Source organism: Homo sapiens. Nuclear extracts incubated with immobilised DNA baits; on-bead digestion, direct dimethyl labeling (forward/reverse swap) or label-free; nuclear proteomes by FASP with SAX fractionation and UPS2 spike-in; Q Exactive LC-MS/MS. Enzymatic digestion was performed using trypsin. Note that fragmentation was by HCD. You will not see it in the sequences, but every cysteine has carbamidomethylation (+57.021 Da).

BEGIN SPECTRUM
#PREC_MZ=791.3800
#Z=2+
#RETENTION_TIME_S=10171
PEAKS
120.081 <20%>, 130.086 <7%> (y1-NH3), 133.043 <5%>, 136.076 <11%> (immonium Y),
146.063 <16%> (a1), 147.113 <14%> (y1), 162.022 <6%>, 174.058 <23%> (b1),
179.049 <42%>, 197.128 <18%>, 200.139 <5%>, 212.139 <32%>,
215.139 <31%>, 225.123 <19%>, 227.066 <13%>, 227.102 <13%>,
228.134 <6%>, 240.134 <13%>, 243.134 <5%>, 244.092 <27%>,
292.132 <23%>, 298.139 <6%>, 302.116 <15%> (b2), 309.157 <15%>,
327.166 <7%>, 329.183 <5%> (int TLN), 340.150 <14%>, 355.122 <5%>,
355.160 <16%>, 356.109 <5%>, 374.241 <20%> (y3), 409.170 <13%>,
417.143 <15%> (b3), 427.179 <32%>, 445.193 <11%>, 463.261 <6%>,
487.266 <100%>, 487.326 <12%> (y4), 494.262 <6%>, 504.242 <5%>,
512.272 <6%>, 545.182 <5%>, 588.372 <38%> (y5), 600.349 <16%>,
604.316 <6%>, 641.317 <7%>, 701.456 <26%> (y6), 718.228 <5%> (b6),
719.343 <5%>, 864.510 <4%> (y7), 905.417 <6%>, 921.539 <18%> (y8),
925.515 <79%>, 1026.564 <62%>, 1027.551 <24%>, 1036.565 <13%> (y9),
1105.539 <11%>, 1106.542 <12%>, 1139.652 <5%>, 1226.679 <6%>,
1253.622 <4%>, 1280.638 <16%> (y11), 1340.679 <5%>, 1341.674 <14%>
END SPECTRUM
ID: [+42.0106]-MQDEDGYITLNIK
How sure: near certain
Chemical formula: C68H108N16O25S
Precursor error: +3.9 ppm
Share of listed intensity explained: 25%
Backbone bonds with an ion: 11 of 12
Protein match: C-type lectin domain family 1 member B (CLEC1B, Q9P126)
Position in protein: 1-13
Taxon: Homo sapiens
Neutral mass: 1580.745 Da
Order not fixed by the main ion series: N11-I12